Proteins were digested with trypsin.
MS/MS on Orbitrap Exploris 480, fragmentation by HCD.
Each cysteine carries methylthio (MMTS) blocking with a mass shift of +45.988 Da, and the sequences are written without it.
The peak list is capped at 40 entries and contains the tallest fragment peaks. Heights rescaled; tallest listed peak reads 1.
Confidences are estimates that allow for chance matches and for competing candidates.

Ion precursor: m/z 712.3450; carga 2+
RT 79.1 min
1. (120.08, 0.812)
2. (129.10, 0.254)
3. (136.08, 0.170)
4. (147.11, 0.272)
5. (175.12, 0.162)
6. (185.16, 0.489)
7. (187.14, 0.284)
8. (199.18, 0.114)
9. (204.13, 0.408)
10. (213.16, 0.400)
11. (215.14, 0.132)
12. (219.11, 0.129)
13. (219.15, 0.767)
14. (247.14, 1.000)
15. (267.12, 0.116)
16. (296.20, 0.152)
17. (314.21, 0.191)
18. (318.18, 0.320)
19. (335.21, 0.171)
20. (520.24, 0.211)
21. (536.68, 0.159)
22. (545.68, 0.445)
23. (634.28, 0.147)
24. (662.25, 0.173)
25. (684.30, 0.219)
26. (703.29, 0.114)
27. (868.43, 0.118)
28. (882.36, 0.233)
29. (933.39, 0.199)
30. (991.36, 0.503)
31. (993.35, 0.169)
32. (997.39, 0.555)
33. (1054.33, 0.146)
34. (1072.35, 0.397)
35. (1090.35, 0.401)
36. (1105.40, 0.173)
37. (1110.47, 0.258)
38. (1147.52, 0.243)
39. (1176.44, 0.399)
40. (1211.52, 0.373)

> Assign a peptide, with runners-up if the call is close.
VLTLDTM[Oxidation]NPCVR (99%)

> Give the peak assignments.
175.12 = y1; 185.16 = a2; 213.16 = b2; 296.20 = b3-H2O; 314.21 = b3; 520.24 = y4; 634.28 = y5; 882.36 = y7; 933.39 = y8-CH4SO; 997.39 = y8; 1110.47 = y9; 1147.52 = y10-CH4SO; 1211.52 = y10